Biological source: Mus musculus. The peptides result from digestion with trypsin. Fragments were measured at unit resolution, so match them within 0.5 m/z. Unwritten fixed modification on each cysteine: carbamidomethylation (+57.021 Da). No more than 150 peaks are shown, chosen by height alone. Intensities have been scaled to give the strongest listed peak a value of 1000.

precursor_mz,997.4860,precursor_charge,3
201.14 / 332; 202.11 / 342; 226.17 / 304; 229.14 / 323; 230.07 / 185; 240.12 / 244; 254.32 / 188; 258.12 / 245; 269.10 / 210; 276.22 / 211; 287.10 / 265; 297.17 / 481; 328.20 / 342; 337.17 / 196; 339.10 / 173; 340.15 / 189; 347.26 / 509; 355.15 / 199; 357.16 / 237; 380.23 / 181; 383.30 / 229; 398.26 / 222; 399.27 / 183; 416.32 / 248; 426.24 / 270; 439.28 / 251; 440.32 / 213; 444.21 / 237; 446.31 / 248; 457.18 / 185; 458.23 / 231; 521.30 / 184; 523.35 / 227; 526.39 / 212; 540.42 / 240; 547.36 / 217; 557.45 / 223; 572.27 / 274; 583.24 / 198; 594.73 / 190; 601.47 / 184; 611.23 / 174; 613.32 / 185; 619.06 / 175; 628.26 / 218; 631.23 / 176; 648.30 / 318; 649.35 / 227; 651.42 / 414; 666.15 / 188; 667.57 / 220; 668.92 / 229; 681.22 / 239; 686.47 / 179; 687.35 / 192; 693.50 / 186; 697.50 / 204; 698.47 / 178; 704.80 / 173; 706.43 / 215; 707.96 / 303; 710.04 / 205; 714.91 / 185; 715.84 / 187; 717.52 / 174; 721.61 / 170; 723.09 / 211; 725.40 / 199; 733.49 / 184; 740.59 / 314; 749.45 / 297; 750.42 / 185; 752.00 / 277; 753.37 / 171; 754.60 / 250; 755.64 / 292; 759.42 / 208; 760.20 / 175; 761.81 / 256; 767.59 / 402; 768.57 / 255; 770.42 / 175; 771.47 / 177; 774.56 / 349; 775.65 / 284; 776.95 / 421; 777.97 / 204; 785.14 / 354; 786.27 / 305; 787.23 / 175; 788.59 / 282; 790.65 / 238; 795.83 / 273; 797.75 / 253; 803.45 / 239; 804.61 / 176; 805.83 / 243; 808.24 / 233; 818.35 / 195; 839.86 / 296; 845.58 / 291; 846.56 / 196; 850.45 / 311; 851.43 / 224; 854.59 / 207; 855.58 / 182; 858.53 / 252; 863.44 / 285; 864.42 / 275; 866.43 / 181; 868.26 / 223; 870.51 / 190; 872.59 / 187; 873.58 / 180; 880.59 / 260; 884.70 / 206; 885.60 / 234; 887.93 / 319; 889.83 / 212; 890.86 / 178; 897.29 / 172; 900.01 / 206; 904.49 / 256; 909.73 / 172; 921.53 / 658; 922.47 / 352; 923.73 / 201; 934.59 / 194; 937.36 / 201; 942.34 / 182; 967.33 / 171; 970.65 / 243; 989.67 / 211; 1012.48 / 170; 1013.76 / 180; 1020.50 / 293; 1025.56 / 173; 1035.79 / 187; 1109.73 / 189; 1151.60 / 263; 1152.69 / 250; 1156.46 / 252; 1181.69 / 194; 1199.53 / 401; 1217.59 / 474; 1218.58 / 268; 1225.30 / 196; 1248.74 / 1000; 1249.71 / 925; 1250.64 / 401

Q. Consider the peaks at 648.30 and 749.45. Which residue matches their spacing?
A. The step is 101.15; threonine (T) has residue mass 101.05 and matches it.

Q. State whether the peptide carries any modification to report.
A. Negative.

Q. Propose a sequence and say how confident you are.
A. GGSLESDGCPKEPAKTQPMVATTTTVAEK
Estimated confidence: very high, 99%

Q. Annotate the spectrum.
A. 202.11 [b3], 276.22 [y2], 297.17 [b4-H2O], 347.26 [y3], 444.21 [b5], 446.31 [y4], 547.36 [y5], 628.26 [b7-H2O], 648.30 [y6], 693.50 [b14(2+)], 749.45 [y7], 750.42 [y7 M+1], 803.45 [y15(2+)], 850.45 [y8], 887.93 [y17(2+)], 904.49 [y9-NH3], 921.53 [y9], 922.47 [y9 M+1], 1020.50 [y10], 1151.60 [y11], 1199.53 [b12-H2O], 1217.59 [b12], 1218.58 [b12 M+1], 1248.74 [y12], 1249.71 [y12 M+1]

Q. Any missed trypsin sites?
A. 2 found, after K11 and K15.

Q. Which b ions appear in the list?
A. b3, b5, b12 and b14.

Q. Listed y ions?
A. y2, y3, y4, y5, y6, y7, y8, y9, y10, y11, y12, y15 and y17.